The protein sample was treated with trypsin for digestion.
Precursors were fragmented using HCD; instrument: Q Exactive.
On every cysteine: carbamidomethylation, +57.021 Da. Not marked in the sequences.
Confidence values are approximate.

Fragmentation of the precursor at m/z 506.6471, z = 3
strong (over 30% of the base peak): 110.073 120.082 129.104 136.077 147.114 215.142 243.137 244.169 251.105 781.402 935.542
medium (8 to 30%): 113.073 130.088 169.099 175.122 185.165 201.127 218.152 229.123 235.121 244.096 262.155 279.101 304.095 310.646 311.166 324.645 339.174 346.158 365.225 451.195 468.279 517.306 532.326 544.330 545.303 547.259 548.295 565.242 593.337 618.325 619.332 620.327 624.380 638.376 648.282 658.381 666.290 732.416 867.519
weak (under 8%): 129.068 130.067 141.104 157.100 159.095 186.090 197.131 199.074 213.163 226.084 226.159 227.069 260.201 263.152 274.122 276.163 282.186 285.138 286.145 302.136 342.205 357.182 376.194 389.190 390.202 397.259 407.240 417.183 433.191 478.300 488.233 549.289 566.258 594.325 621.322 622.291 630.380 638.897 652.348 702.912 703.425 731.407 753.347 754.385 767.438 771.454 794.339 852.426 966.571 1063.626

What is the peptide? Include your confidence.
  LEVIKPAHILQEK | 0.99

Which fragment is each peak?
- 147.114: y1
- 276.163: y2
- 517.306: y4
- 630.380: y5
- 767.438: y6
- 935.542: y8
- 468.279: y8(2+)
- 1063.626: y9
- 532.326: y9(2+)
- 702.912: y12(2+)
- 243.137: b2
- 342.205: b3
- 129.104: y1-H2O
- 130.088: y1-NH3
- 130.067: y2-NH3(2+)
- 215.142: a2
- 110.073: H immonium